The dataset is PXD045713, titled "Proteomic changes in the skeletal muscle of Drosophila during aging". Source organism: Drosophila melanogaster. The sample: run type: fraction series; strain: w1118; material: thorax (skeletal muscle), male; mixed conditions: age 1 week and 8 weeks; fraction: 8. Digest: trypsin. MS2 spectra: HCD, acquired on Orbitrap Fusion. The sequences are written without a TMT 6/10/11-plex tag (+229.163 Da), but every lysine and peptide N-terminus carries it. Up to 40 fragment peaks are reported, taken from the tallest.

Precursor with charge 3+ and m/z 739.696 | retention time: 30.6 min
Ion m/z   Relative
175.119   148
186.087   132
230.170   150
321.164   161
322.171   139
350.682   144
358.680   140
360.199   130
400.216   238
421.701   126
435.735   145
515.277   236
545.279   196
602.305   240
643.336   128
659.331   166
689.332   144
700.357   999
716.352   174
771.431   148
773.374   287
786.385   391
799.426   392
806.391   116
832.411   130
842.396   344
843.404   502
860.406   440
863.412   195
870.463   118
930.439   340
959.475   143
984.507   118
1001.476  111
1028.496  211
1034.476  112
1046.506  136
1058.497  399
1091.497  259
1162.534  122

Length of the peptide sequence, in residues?
Residues: 26.

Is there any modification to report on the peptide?
No, none to report.

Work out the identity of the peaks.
{"175.119": "y1", "186.087": "internal NA", "230.170": "cleaved tag", "360.199": "y4", "515.277": "b4", "545.279": "y6", "643.336": "b6", "700.357": "b7", "771.431": "a8", "799.426": "b8", "806.391": "y9", "863.412": "y10", "870.463": "b9", "984.507": "b11", "1034.476": "y12", "1091.497": "y13", "1162.534": "y14"}

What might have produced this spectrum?
NGGGAGGVAGGAAGGNGGGFNAGGAR (99%)